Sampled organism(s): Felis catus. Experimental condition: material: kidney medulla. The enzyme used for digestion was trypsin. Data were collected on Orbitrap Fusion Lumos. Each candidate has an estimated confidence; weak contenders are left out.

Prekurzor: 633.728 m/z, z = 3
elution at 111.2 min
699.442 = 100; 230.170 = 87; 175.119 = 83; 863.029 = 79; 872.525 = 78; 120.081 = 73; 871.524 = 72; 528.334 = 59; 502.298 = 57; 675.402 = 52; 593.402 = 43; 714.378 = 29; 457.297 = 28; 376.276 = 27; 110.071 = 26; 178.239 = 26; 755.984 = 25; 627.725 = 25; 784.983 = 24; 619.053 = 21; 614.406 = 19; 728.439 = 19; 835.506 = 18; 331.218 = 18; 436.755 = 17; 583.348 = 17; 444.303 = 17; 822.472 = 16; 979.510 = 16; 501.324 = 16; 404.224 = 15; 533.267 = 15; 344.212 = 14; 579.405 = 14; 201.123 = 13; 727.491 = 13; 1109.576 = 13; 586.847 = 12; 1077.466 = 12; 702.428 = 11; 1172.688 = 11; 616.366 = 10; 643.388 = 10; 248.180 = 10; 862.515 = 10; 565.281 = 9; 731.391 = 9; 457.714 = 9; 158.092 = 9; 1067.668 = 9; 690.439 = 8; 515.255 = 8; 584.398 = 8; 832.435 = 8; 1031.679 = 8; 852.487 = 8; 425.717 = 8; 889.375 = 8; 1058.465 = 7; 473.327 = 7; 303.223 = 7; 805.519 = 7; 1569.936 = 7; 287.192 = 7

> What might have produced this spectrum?
[TMT6plex]-TIGILTK[TMT6plex]PDLVDR
Conf.: 99%

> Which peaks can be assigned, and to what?
175.119 [y1] | 502.298 [y4] | 714.378 [y6] | 1172.688 [y8] | 586.847 [y8(2+)] | 643.388 [y9(2+)] | 728.439 [y11(2+)] | 784.983 [y12(2+)] | 331.218 [b1] | 444.303 [b2] | 501.324 [b3] | 614.406 [b4] | 727.491 [b5] | 593.402 [b7(2+)] | 699.442 [b9(2+)] | 755.984 [b10(2+)] | 805.519 [b11(2+)] | 863.029 [b12(2+)] | 158.092 [y1-17] | 584.398 [b7-18(2+)] | 690.439 [b9-18(2+)] | 303.223 [a1] | 473.327 [a3] | 627.725 [precursor-18(3+)] | 230.170 [whole tag]

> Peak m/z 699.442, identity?
The peak at m/z 699.442 belongs to b9(2+), i.e. the first 9 residues (TIGILTKPD), charge 2+.